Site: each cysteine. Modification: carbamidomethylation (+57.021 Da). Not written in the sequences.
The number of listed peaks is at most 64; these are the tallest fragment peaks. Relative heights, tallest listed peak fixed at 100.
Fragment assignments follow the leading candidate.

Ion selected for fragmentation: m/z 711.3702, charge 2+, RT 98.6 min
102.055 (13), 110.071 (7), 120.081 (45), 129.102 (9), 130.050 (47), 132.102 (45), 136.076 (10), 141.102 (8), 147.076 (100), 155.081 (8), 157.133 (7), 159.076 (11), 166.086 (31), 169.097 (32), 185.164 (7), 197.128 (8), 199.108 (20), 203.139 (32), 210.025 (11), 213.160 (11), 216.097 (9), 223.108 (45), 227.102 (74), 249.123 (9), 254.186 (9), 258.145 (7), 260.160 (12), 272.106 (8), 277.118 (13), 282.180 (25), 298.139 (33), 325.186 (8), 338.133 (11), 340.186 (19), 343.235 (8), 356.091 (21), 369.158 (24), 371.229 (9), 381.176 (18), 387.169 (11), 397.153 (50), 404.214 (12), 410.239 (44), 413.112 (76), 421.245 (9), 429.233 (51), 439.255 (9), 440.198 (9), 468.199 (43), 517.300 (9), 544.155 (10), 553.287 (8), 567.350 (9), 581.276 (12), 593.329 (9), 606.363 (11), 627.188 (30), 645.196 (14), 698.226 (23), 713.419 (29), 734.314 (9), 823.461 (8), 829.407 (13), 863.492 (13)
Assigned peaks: 166.09 y1 +F; 223.11 y2 +G; 381.18 y4 +SA; 593.33 y6 +LV; 277.12 b2 +EF; 829.41 b7; 102.06 a1; 249.12 a2; 120.08 imm(F)
Interpretation: EFNPELVLVSAGF
Probability correct: 0.90
Runners-up: none in contention
Elemental formula: C67H100N14O20; Bond coverage: 5 of 12; Source protein: Protein deacetylase HDAC6 (HDAC6, Q9UBN7); Location: 729-741; Species: Homo sapiens; Stretches of unproven order: E1-F2, N3-V7, L8-V9, S10-A11

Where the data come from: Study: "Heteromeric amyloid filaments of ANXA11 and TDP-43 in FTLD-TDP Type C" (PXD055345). The sample originates from Homo sapiens. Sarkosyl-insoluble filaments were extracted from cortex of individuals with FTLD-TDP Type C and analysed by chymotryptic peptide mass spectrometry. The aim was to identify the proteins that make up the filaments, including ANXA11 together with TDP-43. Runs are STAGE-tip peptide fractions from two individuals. The sample: material: prefrontal cortex, sarkosyl-insoluble filament extract; clinical group: FTLD-TDP type C; extract: sarkosyl-insoluble, chymotrypsin digest; fraction: 1. The digesting enzyme was chymotrypsin. Acquired on Q Exactive Plus with HCD.